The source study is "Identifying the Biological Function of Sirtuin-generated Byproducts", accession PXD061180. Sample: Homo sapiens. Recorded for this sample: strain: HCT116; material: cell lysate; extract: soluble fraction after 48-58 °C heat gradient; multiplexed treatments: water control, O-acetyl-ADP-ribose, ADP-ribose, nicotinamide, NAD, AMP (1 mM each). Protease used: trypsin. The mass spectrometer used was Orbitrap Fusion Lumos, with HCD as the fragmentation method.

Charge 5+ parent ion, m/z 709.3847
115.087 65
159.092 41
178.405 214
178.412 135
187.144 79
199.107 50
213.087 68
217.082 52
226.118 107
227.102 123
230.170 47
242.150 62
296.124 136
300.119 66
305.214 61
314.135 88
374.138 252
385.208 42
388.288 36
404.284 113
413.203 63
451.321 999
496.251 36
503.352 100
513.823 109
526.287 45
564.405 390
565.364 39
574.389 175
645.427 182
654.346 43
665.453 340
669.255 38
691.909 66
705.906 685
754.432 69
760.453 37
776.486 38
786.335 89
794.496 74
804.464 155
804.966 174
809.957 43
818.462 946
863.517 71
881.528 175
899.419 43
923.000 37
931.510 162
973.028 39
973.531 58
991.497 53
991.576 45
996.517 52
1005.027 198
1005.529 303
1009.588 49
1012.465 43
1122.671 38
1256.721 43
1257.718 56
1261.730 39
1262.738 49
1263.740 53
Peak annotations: 199.11: int(EP-CO) | 213.09: int(PD) | 217.08: int(DT) | 226.12: int(PQ) | 227.10: int(EP) | 242.15: int(LQ) | 296.12: int(PDT-H2O) | 305.21: cleaved tag | 314.14: int(PDT) | 374.14: int(PEM[Oxidation]) | 404.28: b1 | 413.20: int(PDTV) | 451.32: y1 | 503.35: b2 | 513.82: b7++ | 526.29: int(PDTVL) | 564.41: y2 | 574.39: b3 | 645.43: b4 | 654.35: int(PDTVLQ) | 665.45: y3 | 705.91: b11++ | 754.43: b12++ | 776.49: y4-H2O | 794.50: y4 | 818.46: b13++ | 863.52: y5-H2O | 881.53: y5 | 923.00: b15-NH3++ | 931.51: b15++ | 991.58: y6-H2O | 996.52: b16-NH3++ | 1005.03: b16++ | 1005.53: b16++ isotope | 1009.59: y6 | 1122.67: y7
Top hit: [TMTpro]-VVAAPQRPGTEPQPEM[Oxidation]PDTVLQSETLK[TMTpro] - 99%
PTMs: a TMTpro tag on the N-terminus, oxidation on M16 and a TMTpro tag on K27
Calculated monoisotopic mass: 3541.8947 Da
Bonds covered: 17 of 26
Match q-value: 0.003
From protein: Mitochondrial proton/calcium exchanger protein (LETM1, O95202)
Residues: 500-526
Protein's organism: Homo sapiens
Order taken from the database: P5-R7, P8-E11, P14-E15, P17-V20